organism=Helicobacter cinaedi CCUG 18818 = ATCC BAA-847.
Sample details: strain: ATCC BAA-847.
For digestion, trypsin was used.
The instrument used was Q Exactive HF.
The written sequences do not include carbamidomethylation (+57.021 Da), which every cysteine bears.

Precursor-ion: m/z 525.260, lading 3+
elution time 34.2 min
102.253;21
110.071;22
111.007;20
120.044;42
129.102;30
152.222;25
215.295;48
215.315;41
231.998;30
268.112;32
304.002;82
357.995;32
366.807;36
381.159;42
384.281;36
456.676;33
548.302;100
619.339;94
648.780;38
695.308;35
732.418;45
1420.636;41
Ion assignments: y5 at 548.302, y6 at 619.339, y7 at 732.418, b6 at 695.308, y1-H2O at 129.102, Imm-H at 110.071
Suggested sequence: NEHLNSM(ox)IATTQAK - very likely, 90%
Elemental formula: C64H108N20O24S
Calculated monoisotopic mass: 1572.7566 Da
Backbone bonds with an ion: 4 of 13
Observed mass: 1572.758 Da
Order taken from the database: N1-S6, T10-K14